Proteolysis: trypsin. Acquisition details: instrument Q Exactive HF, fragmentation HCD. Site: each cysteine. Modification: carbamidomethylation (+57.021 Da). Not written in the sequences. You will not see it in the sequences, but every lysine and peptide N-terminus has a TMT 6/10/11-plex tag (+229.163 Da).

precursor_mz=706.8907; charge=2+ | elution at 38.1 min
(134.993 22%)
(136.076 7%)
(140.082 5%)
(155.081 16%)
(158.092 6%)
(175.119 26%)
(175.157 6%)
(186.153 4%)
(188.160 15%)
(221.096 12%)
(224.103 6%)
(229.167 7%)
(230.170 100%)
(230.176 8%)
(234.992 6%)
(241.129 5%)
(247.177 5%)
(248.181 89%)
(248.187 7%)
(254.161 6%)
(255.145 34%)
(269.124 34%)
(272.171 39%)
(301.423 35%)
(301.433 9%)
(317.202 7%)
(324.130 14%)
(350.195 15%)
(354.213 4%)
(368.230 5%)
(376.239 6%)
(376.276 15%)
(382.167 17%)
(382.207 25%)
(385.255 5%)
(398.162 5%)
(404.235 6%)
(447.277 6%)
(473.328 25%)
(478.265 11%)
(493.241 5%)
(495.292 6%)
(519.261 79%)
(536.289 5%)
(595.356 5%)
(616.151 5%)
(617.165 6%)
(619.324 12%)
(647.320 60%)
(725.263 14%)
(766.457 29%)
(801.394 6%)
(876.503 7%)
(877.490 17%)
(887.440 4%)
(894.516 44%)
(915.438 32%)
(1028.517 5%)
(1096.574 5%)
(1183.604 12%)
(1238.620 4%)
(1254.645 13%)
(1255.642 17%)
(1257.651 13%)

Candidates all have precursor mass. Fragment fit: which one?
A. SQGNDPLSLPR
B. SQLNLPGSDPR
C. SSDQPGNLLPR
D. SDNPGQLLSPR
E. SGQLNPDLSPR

The answer is C.

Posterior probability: 99%
Fragment matches:
175.119,y1
272.171,y2
385.255,y3
766.457,y7
894.516,y8
1096.574,y10
317.202,b1
404.235,b2
519.261,b3
647.320,b4
801.394,b6
915.438,b7
1028.517,b8
158.092,y1-NH3
254.161,y2-H2O
255.145,y2-NH3
368.230,y3-NH3
595.356,y5-NH3
877.490,y8-NH3
376.239,a2
619.324,a4
887.440,a7
269.124,int PGN
382.207,int PGNL
495.292,int PGNLL
230.170,cleaved tag